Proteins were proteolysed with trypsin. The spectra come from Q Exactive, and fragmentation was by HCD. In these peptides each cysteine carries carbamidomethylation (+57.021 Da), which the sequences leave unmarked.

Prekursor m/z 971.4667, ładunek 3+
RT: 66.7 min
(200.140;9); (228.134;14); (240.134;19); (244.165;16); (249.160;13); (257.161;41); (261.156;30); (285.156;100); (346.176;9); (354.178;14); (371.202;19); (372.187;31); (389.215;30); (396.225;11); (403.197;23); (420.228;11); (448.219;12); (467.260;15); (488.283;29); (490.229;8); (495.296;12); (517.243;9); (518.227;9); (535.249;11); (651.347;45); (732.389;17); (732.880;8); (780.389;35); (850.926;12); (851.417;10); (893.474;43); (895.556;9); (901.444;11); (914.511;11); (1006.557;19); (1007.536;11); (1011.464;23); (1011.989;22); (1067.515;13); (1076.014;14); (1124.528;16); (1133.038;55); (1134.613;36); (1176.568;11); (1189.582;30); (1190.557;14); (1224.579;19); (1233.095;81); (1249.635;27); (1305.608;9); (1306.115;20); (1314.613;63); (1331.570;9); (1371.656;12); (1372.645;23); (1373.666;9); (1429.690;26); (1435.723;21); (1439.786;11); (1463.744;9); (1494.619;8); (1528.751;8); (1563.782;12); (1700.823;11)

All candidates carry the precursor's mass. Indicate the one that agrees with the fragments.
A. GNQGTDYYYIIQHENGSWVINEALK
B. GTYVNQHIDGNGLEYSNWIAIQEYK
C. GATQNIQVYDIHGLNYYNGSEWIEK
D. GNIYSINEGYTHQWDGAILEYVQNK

Choice D, GNIYSINEGYTHQWDGAILEYVQNK.

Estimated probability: 0.99
Peaks accounted for:
mz,ion
200.14,int(NI-CO)
228.13,int(NI)
257.16,a3
261.16,y2
285.16,b3
371.20,y3-H2O
372.19,y3-NH3
389.22,y3
420.23,a4
448.22,b4
488.28,y4
517.24,b5-H2O
518.23,b5-NH3
535.25,b5
651.35,y5
780.39,y6
850.93,y14²⁺
893.47,y7
901.44,y15²⁺
1006.56,y8
1076.01,y18²⁺
1124.53,y19-NH3²⁺
1133.04,y19²⁺
1134.61,y10
1189.58,y20²⁺
1224.58,y21-NH3²⁺
1233.10,y21²⁺
1249.64,y11
1305.61,y22-H2O²⁺
1306.12,y22-NH3²⁺
1314.61,y22²⁺
1435.72,y12
1563.78,y13
1700.82,y14